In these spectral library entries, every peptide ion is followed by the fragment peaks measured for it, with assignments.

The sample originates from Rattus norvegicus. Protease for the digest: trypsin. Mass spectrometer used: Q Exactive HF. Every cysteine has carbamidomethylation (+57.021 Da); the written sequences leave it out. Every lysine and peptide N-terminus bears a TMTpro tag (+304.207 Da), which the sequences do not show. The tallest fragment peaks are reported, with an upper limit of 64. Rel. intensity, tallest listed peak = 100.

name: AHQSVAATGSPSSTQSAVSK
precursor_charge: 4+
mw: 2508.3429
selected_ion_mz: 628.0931
peak_list:
  - {mz: 157.10, intensity: 5, assignment: "int SP-CO"}
  - {mz: 167.08, intensity: 4, assignment: "int SP-H2O"}
  - {mz: 175.12, intensity: 11}
  - {mz: 185.09, intensity: 7, assignment: "int SP"}
  - {mz: 198.09, intensity: 6}
  - {mz: 230.11, intensity: 4, assignment: "int TQ"}
  - {mz: 230.17, intensity: 6}
  - {mz: 236.10, intensity: 6}
  - {mz: 254.11, intensity: 7}
  - {mz: 299.14, intensity: 7}
  - {mz: 305.21, intensity: 4, assignment: "intact tag"}
  - {mz: 312.18, intensity: 59}
  - {mz: 323.23, intensity: 14}
  - {mz: 337.15, intensity: 6}
  - {mz: 355.16, intensity: 4}
  - {mz: 376.25, intensity: 5, assignment: "b1"}
  - {mz: 451.32, intensity: 30, assignment: "y1"}
  - {mz: 501.23, intensity: 3, assignment: "int PSSTQ"}
  - {mz: 513.31, intensity: 15, assignment: "b2"}
  - {mz: 530.34, intensity: 4}
  - {mz: 538.35, intensity: 100, assignment: "y2"}
  - {mz: 637.42, intensity: 46, assignment: "y3"}
  - {mz: 641.37, intensity: 24, assignment: "b3"}
  - {mz: 708.46, intensity: 18, assignment: "y4"}
  - {mz: 710.39, intensity: 19, assignment: "b4-H2O"}
  - {mz: 728.40, intensity: 39, assignment: "b4"}
  - {mz: 781.47, intensity: 4}
  - {mz: 795.49, intensity: 23, assignment: "y5"}
  - {mz: 799.47, intensity: 12, assignment: "a5"}
  - {mz: 809.46, intensity: 24, assignment: "b5-H2O"}
  - {mz: 827.47, intensity: 31, assignment: "b5"}
  - {mz: 898.51, intensity: 60, assignment: "b6"}
  - {mz: 969.54, intensity: 46, assignment: "b7"}
  - {mz: 1052.58, intensity: 24, assignment: "b8-H2O"}
  - {mz: 1070.59, intensity: 20, assignment: "b8"}
  - {mz: 1109.60, intensity: 23, assignment: "b9-H2O"}
  - {mz: 1127.61, intensity: 24, assignment: "b9"}
  - {mz: 1168.64, intensity: 4}
  - {mz: 1178.62, intensity: 7}
  - {mz: 1186.65, intensity: 18, assignment: "a10"}
  - {mz: 1196.64, intensity: 65, assignment: "b10-H2O"}
  - {mz: 1214.65, intensity: 67, assignment: "b10"}
  - {mz: 1248.75, intensity: 7}
  - {mz: 1362.71, intensity: 4}
  - {mz: 1380.72, intensity: 13, assignment: "b12-H2O"}
  - {mz: 1398.73, intensity: 14, assignment: "b12"}
  - {mz: 1403.80, intensity: 10}
  - {mz: 1410.83, intensity: 11}
  - {mz: 1415.84, intensity: 26}
  - {mz: 1449.74, intensity: 10}
  - {mz: 1467.75, intensity: 12, assignment: "b13-H2O"}
  - {mz: 1550.79, intensity: 8}
  - {mz: 1559.92, intensity: 13}
  - {mz: 1561.86, intensity: 6}
  - {mz: 1568.80, intensity: 5, assignment: "b14-H2O"}
  - {mz: 1570.96, intensity: 65}
  - {mz: 1572.90, intensity: 4}
  - {mz: 1704.98, intensity: 4}
  - {mz: 1708.00, intensity: 7}
  - {mz: 1722.00, intensity: 22}
  - {mz: 1726.01, intensity: 59}
  - {mz: 1783.89, intensity: 5, assignment: "b16-H2O"}
  - {mz: 1864.12, intensity: 7}
  - {mz: 1882.13, intensity: 63}
Reliability: confident

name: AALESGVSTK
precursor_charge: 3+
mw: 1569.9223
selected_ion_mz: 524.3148
peak_list:
  - {mz: 110.07, intensity: 73}
  - {mz: 115.05, intensity: 6}
  - {mz: 120.07, intensity: 8}
  - {mz: 120.08, intensity: 18}
  - {mz: 181.06, intensity: 8}
  - {mz: 183.15, intensity: 7}
  - {mz: 199.07, intensity: 7}
  - {mz: 230.17, intensity: 25}
  - {mz: 232.18, intensity: 6}
  - {mz: 233.18, intensity: 11}
  - {mz: 305.21, intensity: 44, assignment: "intact tag"}
  - {mz: 323.23, intensity: 57}
  - {mz: 348.26, intensity: 7, assignment: "a1"}
  - {mz: 376.25, intensity: 34, assignment: "b1"}
  - {mz: 388.29, intensity: 16}
  - {mz: 433.27, intensity: 9}
  - {mz: 440.28, intensity: 11}
  - {mz: 447.29, intensity: 74, assignment: "b2"}
  - {mz: 451.32, intensity: 85, assignment: "y1"}
  - {mz: 468.28, intensity: 12}
  - {mz: 522.36, intensity: 8}
  - {mz: 532.38, intensity: 6, assignment: "a3"}
  - {mz: 560.37, intensity: 92, assignment: "b3"}
  - {mz: 564.40, intensity: 6}
  - {mz: 581.36, intensity: 8}
  - {mz: 596.31, intensity: 12}
  - {mz: 603.38, intensity: 40}
  - {mz: 605.36, intensity: 9}
  - {mz: 621.39, intensity: 12, assignment: "y3-H2O"}
  - {mz: 639.40, intensity: 94, assignment: "y3"}
  - {mz: 662.38, intensity: 38}
  - {mz: 689.42, intensity: 55, assignment: "b4"}
  - {mz: 709.40, intensity: 12}
  - {mz: 758.44, intensity: 21, assignment: "b5-H2O"}
  - {mz: 776.45, intensity: 23, assignment: "b5"}
  - {mz: 777.40, intensity: 9}
  - {mz: 815.46, intensity: 33, assignment: "b6-H2O"}
  - {mz: 833.47, intensity: 100, assignment: "b6"}
  - {mz: 846.46, intensity: 9}
  - {mz: 887.50, intensity: 6}
  - {mz: 892.51, intensity: 10}
  - {mz: 932.54, intensity: 6, assignment: "b7"}
  - {mz: 987.54, intensity: 6}
  - {mz: 989.63, intensity: 7}
  - {mz: 1103.73, intensity: 40}
  - {mz: 1110.66, intensity: 8}
  - {mz: 1184.70, intensity: 7}
  - {mz: 1248.72, intensity: 46}
  - {mz: 1255.73, intensity: 10}
  - {mz: 1256.74, intensity: 24}
  - {mz: 1257.69, intensity: 12}
  - {mz: 1259.75, intensity: 24}
  - {mz: 1261.75, intensity: 19}
  - {mz: 1308.75, intensity: 6}
  - {mz: 1370.77, intensity: 7}
  - {mz: 1409.76, intensity: 7}
  - {mz: 1409.85, intensity: 35}
  - {mz: 1413.78, intensity: 9}
  - {mz: 1413.86, intensity: 95}
  - {mz: 1470.83, intensity: 16}
  - {mz: 1474.84, intensity: 24}
  - {mz: 1569.98, intensity: 33}
  - {mz: 1630.96, intensity: 36}
  - {mz: 1768.02, intensity: 10}
Reliability: confident